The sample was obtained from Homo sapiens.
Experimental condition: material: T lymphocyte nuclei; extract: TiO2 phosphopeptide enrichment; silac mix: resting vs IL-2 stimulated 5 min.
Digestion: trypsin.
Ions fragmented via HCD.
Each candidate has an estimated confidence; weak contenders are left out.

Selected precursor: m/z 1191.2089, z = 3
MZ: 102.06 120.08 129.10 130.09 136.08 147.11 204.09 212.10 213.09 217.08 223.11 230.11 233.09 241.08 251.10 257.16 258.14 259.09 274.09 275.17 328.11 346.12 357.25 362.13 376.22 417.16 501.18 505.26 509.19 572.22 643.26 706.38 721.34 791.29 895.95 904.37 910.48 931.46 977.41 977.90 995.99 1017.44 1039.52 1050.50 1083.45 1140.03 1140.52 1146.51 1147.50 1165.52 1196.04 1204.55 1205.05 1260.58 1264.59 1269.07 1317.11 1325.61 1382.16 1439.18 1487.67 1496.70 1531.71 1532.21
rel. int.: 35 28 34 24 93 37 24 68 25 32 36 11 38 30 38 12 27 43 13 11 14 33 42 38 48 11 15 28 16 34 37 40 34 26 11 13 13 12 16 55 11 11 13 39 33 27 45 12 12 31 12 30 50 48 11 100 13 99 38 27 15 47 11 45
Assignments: 147.11 -> y1 +K, 275.17 -> y2 +Q, 376.22 -> y3 +T, 505.26 -> y4 +E, 721.34 -> y6 +SE, 1050.50 -> y9 +ESL, 1165.52 -> y10 +D, 1264.59 -> y11 +V, 895.95 -> y16(2+), 931.46 -> y17(2+) +A, 1140.03 -> y20(2+) +C(+57.02)EQ, 1204.55 -> y21(2+) +E, 1269.07 -> y22(2+) +E, 1325.61 -> y23(2+) +I, 1382.16 -> y24(2+) +L, 1439.18 -> y25(2+) +N, 1531.71 -> y27(2+) +AN, 251.10 -> b2 +YS, 509.19 -> b4 +EE, 129.10 -> y1-H2O, 130.09 -> y1-NH3, 257.16 -> y2-H2O, 258.14 -> y2-NH3, 1147.50 -> y10-H2O, 1196.04 -> y21-NH3(2+), 1317.11 -> y23-NH3(2+), 1487.67 -> y26-NH3(2+), 233.09 -> b2-H2O, 362.13 -> b3-H2O, 791.29 -> b7-NH3, 904.37 -> b8-NH3, 1017.44 -> b9-NH3, 223.11 -> a2, 212.10 -> int. TQ-H2O, 217.08 -> int. SE, 230.11 -> int. TQ, 241.08 -> int. EE-H2O, 259.09 -> int. EE, 328.11 -> int. SEE-H2O, 346.12 -> int. SEE, 417.16 -> int. SEEA, 102.06 -> imm E, 136.08 -> imm Y, 1140.52 -> y20(2+)+i, 1205.05 -> y21(2+)+i, 1532.21 -> y27(2+)+i
Best match: YSEEANNLIEEC(+57.02)EQAERLGAVDESLSEETQK via the M+1 peak
Chance of being right: 85%
Other possibilities: another sequence or form, 15%
Modified residues: carbamidomethylation on C12; Theoretical neutral mass: 3569.5951 Da; Protein: ERO1-like protein alpha (ERO1A, Q96HE7); Location: 120-150; Neutral mass: 3570.605 Da (M+1 peak)